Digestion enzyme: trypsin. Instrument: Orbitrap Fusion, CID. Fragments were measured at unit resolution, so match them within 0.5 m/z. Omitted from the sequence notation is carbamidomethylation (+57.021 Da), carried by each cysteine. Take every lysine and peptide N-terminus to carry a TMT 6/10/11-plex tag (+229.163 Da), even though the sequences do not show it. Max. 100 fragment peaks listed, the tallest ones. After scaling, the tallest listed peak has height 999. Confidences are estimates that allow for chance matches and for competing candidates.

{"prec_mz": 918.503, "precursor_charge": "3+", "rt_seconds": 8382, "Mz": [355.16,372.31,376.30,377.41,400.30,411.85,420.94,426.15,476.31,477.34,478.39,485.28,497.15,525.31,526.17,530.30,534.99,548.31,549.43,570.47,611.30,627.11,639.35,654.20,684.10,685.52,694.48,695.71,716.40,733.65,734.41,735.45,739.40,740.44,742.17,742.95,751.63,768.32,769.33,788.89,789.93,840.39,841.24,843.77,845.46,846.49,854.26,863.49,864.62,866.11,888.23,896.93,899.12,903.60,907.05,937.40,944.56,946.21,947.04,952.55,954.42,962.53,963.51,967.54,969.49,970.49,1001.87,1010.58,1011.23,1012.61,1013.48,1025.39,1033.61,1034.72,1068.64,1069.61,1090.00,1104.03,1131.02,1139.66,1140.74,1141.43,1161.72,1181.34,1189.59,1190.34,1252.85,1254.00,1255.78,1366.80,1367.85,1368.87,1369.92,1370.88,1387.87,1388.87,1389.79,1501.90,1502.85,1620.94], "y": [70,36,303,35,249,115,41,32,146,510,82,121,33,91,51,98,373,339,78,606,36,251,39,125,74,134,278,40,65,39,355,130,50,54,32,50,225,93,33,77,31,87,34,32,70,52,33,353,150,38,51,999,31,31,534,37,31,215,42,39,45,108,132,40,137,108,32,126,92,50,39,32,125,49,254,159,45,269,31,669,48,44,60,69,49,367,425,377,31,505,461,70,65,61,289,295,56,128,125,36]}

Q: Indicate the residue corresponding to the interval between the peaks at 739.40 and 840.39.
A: Here the gap is 100.99, a match for threonine (T) with its residue mass of 101.05.

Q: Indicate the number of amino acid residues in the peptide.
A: The peptide has 22 residues.

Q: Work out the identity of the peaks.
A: y1 376.30, y2 477.34, y3 548.31, y4 734.41, y5 863.49, y6 962.53, y7 1033.61, y8 1161.72, y10 1387.87, y10++ 694.48, y11 1501.90, y11++ 751.63, b2 400.30, b6 739.40, b7 840.39, b8 969.49, b8++ 485.28, b9 1068.64, b9++ 534.99, b10 1139.66, b10++ 570.47, b11 1252.85, b11++ 627.11, b12 1366.80, b12++ 684.10, b16++ 896.93, b17++ 946.21, b18++ 1010.58, b19++ 1104.03, y3-H2O 530.30, y4-H2O 716.40, y5-H2O 845.46, y6-H2O 944.56, b8-NH3 952.55, a2 372.31, y1 M+1 377.41, y2 M+1 478.39, y3 M+1 549.43, y4 M+1 735.45, b7 M+1 841.24, y5 M+1 864.62, b8 M+1 970.49, y7 M+1 1034.72, b9 M+1 1069.61, b10 M+1 1140.74, b11 M+1 1254.00, b12 M+1 1367.85, y10 M+1 1388.87, y11 M+1 1502.85

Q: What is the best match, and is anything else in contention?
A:
1. GLPGGQTEVALNPEQAVEWATK (firm, 99%)

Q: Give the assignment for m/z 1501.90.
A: m/z 1501.90 is identified as y11, representing the last 11 residues (NPEQAVEWATK), charge 1+.

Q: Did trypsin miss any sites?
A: Missed sites: 0.

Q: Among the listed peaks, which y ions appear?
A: y1, y2, y3, y4, y5, y6, y7, y8, y10 and y11.

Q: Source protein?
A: Acetyl-CoA synthetase (PAPYR_1269, A0ABQ8UX06), residues 639 to 660.